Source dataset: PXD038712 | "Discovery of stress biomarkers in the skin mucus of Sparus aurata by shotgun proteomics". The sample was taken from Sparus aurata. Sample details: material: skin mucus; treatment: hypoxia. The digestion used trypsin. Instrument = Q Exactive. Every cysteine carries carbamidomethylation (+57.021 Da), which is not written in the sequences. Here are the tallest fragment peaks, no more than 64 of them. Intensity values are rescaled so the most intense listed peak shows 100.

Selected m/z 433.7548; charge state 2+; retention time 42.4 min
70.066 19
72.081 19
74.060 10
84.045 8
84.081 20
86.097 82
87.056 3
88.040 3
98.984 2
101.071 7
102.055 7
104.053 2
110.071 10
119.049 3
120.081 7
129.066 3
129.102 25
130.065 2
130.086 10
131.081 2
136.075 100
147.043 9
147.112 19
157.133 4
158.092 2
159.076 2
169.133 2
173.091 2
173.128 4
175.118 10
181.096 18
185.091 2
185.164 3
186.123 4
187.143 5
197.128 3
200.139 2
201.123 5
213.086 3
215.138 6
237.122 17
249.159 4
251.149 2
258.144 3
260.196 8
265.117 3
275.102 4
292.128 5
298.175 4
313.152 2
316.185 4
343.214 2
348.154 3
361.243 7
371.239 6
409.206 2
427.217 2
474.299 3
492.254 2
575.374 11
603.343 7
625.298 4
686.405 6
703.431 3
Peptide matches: {"YQTLTLK": "confident, 99%"}
Mods: none
Elemental formula: C40H67N9O12
Mass error: +4.8 ppm
Share of listed intensity explained: 62%
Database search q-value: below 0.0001
Protein match: Structural maintenance of chromosomes protein (SMC3, A0A671VZ42)
Protein's organism: Sparus aurata
Neutral mass: 865.495 Da
Order taken from the database: T3-L4
Annotated peaks:
y1 +K: 147.112
y2 +L: 260.196
y3 +T: 361.243
y5 +TL: 575.374
y6 +Q: 703.431
b2 +YQ: 292.128
y1-18: 129.102
y1-17: 130.086
y6-17: 686.405
y6-18^2+: 343.214
b2-17: 275.102
TL-28 internal: 187.143
TL-18 internal: 197.128
TL internal: 215.138
TLT-18 internal: 298.175
TLT internal: 316.185
Imm-T: 74.060
Imm-Q-17: 84.045
Imm-K-17: 84.081
Imm-L/I: 86.097
Imm-Q: 101.071
Imm-Y: 136.075